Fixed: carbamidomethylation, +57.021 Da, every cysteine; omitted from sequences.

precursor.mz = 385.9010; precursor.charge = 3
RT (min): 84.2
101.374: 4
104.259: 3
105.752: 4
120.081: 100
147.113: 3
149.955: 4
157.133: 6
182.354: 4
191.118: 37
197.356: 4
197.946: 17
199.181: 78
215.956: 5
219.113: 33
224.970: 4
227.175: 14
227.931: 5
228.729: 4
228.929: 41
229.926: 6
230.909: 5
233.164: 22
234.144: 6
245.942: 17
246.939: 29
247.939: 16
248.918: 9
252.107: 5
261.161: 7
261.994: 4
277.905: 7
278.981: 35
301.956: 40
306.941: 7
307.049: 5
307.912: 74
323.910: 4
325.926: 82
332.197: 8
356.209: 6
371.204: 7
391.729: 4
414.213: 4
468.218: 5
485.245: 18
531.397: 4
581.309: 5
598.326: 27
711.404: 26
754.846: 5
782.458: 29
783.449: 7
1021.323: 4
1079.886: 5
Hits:
1. LLFALLNHSK	99%
Formula: C55H90N14O13
Calculated mass: 1154.6812 Da
Backbone bonds with an ion: 8 of 9
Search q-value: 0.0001
Measured neutral mass: 1154.681 Da
Order not fixed by the main ion series: none
Interpreted peaks: {"F immonium": 120.081, "y1+": 147.113, "a2+": 199.181, "b2+": 227.175, "y2+": 234.144, "internal LFA": 332.197, "y6++": 356.209, "y3+": 371.204, "y7++": 391.729, "y4-NH3+": 468.218, "y4+": 485.245, "y5-NH3+": 581.309, "y5+": 598.326, "y6+": 711.404, "y7+": 782.458}

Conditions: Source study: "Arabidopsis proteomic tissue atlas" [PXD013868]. The sample was sourced from Arabidopsis thaliana. Sample details: strain: Columbia-0; genotype: wild type. Proteins were subjected to digestion with trypsin. Fragment spectra were generated by HCD and measured on Q Exactive HF.